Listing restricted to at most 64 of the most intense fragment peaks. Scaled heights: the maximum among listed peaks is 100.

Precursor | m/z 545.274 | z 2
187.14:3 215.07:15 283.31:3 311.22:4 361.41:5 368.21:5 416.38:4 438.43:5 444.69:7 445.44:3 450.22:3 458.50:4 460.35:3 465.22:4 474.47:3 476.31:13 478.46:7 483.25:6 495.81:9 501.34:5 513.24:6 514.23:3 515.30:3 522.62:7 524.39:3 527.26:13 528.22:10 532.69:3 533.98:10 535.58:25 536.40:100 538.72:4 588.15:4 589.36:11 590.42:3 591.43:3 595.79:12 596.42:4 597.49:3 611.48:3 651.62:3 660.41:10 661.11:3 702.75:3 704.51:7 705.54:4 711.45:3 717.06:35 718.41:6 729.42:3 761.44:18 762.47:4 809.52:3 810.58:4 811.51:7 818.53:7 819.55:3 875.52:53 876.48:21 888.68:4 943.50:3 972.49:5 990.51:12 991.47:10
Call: VDGGGDIDTLK
Confidence: 99%
Matched intensity: 56% | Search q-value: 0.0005 | Observed mass: 1088.533 Da
Annotated peaks:
a2 187.14
b2 215.07
b4-H2O 311.22
y3 361.41
b5-H2O 368.21
y4 476.31
b6-H2O 483.25
y10(2+) 495.81
b6 501.34
prec-H2O(2+) 536.40
y5 589.36
y5 M+1 590.42
y6 704.51
y6 M+1 705.54
b8 729.42
y7 761.44
y7 M+1 762.47
y8 818.53
y8 M+1 819.55
y9 875.52
y9 M+1 876.48
b10 943.50
y10-H2O 972.49
y10 990.51

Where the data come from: The study's record names Bathymodiolus thermophilus and Bathymodiolus azoricus. Experimental condition: material: gill tissue. Digestion was done with trypsin. Fragment m/z values are accurate only to about 0.5.